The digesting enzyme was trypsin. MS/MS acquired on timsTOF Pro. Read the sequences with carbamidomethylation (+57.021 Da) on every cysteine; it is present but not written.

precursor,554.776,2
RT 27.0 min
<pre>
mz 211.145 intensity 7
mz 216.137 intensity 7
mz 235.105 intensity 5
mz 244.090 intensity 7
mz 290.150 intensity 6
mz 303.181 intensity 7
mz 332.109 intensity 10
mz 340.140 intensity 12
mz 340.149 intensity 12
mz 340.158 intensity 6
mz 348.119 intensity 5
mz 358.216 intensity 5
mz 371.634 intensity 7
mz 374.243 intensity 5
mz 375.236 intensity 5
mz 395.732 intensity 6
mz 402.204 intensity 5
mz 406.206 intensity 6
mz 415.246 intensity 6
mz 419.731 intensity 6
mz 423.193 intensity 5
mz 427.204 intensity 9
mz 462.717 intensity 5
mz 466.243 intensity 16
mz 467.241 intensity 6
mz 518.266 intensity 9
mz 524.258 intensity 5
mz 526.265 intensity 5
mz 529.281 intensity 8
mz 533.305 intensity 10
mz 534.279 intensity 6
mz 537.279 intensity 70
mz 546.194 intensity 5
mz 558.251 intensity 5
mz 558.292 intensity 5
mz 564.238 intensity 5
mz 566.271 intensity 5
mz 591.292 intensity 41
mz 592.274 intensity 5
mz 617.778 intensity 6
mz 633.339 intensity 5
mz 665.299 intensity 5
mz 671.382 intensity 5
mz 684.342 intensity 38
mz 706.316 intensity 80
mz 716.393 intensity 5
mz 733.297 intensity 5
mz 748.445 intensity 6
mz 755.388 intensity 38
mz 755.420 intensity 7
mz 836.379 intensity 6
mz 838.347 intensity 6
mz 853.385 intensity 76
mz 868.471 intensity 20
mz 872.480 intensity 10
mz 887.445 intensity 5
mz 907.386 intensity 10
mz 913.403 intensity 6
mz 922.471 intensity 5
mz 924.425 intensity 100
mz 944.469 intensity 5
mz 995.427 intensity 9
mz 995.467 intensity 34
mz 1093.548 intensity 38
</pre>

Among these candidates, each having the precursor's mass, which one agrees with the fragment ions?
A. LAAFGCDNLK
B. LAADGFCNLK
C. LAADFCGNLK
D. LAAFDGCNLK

D, i.e. LAAFDGCNLK. Matched ions (b and y): 7 for A, 7 for B, 8 for C and 10 for D.

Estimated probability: 99%
Peak assignments:
374.243 → y3
534.279 → y4
591.292 → y5
706.316 → y6
853.385 → y7
427.204 → y7²⁺
924.425 → y8
462.717 → y8²⁺
995.467 → y9
518.266 → b5
907.386 → y8-NH3
290.150 → int(AAF)